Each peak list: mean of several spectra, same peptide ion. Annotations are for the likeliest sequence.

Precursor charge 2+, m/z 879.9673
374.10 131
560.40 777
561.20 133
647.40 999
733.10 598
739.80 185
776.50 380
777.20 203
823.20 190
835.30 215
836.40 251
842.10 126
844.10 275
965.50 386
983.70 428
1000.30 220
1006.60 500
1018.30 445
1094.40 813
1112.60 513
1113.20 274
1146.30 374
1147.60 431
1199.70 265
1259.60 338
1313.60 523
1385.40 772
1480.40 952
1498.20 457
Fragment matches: 374.10: y3; 560.40: y4; 647.40: y5; 776.50: y6; 1018.30: y8; 1146.30: y9; 1259.60: y10; 983.70: b9; 1112.60: b10; 1199.70: b11; 965.50: b9-18
Possible sequences:
* DLTVALQEIESWINK - 99%
Chemical formula: C79H127N19O26 | Theoretical neutral mass: 1757.9200 Da | Matched intensity: 41% | Backbone bonds with an ion: 7 of 14 | Organism: Schizosaccharomyces pombe

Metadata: Sampled organism(s): Schizosaccharomyces pombe. Method used for fragmentation: CID. Low-resolution MS/MS; allow 0.5 m/z on fragment masses.